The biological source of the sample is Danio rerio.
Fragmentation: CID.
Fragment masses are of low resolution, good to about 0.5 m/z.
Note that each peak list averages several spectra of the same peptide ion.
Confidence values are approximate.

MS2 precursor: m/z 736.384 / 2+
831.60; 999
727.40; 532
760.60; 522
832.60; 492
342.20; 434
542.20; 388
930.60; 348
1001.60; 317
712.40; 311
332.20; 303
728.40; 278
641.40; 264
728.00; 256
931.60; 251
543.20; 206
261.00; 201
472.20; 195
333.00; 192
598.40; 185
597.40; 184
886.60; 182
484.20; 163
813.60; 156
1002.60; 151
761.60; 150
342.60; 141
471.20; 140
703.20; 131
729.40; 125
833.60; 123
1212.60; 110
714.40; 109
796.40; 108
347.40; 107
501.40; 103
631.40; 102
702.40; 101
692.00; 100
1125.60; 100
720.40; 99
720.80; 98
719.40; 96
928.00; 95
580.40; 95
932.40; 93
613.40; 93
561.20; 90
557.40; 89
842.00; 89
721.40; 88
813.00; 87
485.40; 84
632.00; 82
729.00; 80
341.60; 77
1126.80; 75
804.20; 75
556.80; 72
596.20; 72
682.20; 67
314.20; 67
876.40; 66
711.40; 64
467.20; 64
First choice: Q[Gln->pyro-Glu]VMEAVAYLHSLK (0.99)
Mods: cyclisation to pyroglutamate on Q1; Elemental formula: C67H106N16O19S; Intensity explained: 58%; Backbone bonds with an ion: 10 of 12; Order taken from the database: Q1-V2, L12-K13
Interpreted peaks:
- y7+, 831.60
- prec-H2O++, 727.40
- y6+, 760.60
- y7+ 13C, 832.60
- b3+, 342.20
- b5+, 542.20
- y8+, 930.60
- y9+, 1001.60
- b7+, 712.40
- b6+, 641.40
- y8+ 13C, 931.60
- y5+, 597.40
- y4+, 484.20
- y9+ 13C, 1002.60
- y6+ 13C, 761.60
- b4+, 471.20
- b11+, 1212.60
- y3+, 347.40
- y9++, 501.40
- y11++, 631.40
- b10+, 1125.60
- y5-NH3+, 580.40
- a6+, 613.40
- y10-H2O++, 556.80
- a3+, 314.20
- y4-NH3+, 467.20